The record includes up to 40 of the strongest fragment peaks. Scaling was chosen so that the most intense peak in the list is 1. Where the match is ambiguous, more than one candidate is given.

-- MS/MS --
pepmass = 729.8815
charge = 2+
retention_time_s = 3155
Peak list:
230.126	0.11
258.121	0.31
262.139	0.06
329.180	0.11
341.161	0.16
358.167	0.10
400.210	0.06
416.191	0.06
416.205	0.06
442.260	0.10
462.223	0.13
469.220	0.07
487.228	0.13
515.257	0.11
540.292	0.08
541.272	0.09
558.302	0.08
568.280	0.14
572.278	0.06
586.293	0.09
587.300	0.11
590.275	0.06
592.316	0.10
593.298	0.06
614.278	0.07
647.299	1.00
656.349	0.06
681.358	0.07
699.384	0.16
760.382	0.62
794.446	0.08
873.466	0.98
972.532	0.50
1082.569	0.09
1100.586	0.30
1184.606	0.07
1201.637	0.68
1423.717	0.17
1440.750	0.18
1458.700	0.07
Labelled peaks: y2 = 262.139; y4 = 462.223; y5 = 590.275; y6 = 647.299; y7 = 760.382; y8 = 873.466; y9 = 972.532; y10 = 1100.586; y11 = 1201.637; b2 = 258.121; b4 = 487.228; b5 = 586.293; b6 = 699.384; y10-18 = 1082.569; y11-17 = 1184.606; y11-18(2+) = 592.316; b3-18 = 341.161; b4-18 = 469.220; b5-18 = 568.280; b6-18 = 681.358; b7-18 = 794.446; a2 = 230.126; a5 = 558.302; int. TQV = 329.180; int. WTQ = 416.191; int. WTQV = 515.257
Ranked matches: {"AWTQVLLGQAEDK": "99%"}
Monoisotopic mass: 1457.7514 Da
Precursor error: -2.1 ppm
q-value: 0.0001
Protein match: Cytoplasmic dynein 1 heavy chain 1 (DYNC1H1, Q14204)
Location: 921-933
Residues whose order the peaks leave open: A1-W2, A10-E11, D12-K13

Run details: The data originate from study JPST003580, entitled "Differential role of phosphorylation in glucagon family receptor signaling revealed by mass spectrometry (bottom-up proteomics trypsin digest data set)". Origin (species): Homo sapiens. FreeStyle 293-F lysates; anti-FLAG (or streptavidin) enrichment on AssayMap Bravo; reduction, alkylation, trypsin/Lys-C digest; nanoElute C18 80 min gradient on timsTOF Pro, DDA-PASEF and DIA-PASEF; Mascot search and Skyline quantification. Conditions of this sample: strain: FreeStyle 293-F; material: cells; treatment: vehicle (DMSO); time: 10 min. The protease here was trypsin.